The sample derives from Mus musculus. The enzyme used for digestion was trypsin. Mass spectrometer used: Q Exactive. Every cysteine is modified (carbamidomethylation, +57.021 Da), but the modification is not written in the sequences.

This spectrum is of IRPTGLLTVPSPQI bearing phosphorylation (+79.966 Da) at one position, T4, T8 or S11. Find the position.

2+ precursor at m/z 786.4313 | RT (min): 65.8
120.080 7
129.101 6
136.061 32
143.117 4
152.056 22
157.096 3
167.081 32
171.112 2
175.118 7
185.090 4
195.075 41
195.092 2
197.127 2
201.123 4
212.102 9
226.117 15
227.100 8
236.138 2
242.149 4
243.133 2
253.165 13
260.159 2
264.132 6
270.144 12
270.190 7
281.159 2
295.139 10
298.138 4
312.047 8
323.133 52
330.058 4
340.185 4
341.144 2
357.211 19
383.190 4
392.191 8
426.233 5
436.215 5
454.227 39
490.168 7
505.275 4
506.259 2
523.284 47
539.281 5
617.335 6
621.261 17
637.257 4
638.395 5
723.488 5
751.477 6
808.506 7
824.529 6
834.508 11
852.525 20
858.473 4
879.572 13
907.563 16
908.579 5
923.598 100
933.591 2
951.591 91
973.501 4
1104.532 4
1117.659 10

Judged by y5 at 621.261, b8 at 852.525 and b9 at 951.591, the fit is to S11 and not to T8. It is S11, and not T4, that fits y5 at 621.261, b8 at 852.525 and b9 at 951.591. S11 is the site: IRPTGLLTVPS[Phospho]PQI.

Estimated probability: 99%
Fragment annotation: [(242.149, "y2-H2O"), (243.133, "y2-NH3"), (253.165, "b2-NH3"), (260.159, "y2"), (270.190, "b2"), (340.185, "y3-NH3"), (357.211, "y3"), (426.233, "y4-H3PO4"), (490.168, "internal PS[Phospho]PQ"), (523.284, "y5-H3PO4"), (621.261, "y5"), (638.395, "b6"), (723.488, "a7"), (751.477, "b7"), (824.529, "a8"), (834.508, "b8-H2O"), (852.525, "b8"), (923.598, "a9"), (951.591, "b9"), (1117.659, "b11-H3PO4")]